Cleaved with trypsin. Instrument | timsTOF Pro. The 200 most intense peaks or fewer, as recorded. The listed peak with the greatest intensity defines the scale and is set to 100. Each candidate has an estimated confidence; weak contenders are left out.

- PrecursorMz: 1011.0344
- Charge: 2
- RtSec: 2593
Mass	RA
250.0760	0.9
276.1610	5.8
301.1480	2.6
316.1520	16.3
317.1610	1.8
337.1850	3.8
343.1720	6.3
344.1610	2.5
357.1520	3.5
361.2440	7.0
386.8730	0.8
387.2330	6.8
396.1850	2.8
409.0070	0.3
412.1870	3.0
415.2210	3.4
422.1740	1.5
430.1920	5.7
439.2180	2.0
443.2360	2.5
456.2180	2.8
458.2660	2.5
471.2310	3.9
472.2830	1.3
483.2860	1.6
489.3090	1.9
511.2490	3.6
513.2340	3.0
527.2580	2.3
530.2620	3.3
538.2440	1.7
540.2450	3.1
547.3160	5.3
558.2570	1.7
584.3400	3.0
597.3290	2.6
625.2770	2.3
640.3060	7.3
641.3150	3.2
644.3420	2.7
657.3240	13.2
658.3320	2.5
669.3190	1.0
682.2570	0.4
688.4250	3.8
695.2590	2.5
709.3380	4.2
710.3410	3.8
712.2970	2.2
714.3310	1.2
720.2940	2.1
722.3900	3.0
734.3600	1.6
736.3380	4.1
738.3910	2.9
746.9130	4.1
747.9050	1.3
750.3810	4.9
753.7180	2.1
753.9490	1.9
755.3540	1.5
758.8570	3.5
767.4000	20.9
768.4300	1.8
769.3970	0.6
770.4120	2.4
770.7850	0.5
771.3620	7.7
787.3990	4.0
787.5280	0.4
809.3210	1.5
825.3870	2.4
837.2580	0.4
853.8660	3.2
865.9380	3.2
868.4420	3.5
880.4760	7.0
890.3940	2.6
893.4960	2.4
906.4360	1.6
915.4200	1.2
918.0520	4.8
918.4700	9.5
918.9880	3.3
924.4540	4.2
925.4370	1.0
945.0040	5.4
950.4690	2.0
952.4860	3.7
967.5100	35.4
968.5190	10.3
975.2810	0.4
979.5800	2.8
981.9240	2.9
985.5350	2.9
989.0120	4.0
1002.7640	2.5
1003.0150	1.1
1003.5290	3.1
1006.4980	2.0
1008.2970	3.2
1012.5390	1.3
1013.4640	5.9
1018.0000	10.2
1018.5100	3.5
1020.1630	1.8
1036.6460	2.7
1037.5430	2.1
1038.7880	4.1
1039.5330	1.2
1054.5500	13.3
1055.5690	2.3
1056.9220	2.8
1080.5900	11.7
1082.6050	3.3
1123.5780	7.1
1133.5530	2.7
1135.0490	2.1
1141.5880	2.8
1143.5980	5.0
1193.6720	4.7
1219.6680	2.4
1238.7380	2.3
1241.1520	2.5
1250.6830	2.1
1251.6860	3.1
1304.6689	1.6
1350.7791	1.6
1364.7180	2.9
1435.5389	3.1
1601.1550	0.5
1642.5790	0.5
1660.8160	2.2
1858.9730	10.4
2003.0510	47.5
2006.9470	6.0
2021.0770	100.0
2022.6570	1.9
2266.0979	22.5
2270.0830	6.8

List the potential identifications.
SVEVNQNGLISIDYQITK
Estimated probability: 0.99

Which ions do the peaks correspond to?
967.5100 = y8+, 767.4000 = y6+, 316.1520 = b3+, 1054.5500 = b10+, 657.3240 = b6+, 1080.5900 = y9+, 968.5190 = y8+ 13C, 771.3620 = b7+, 640.3060 = b6-NH3+, 1123.5780 = b11-H2O+, 361.2440 = y3+, 880.4760 = y7+, 750.3810 = y6-NH3+, 1193.6720 = y10+, 924.4540 = b9-NH3+, 746.9130 = y13++, 511.2490 = b5-H2O+, 357.1520 = internal NQN, 415.2210 = b4+, 641.3150 = b6-NH3+ 13C, 1251.6860 = y11+ 13C, 1364.7180 = y12+, 738.3910 = y13-NH3++, 1141.5880 = b11+, 456.2180 = internal VNQN, 658.3320 = b6+ 13C, 1660.8160 = b15+, 1250.6830 = y11+, 1037.5430 = b10-NH3+, 950.4690 = y8-NH3+, 489.3090 = y4+, 472.2830 = y4-NH3+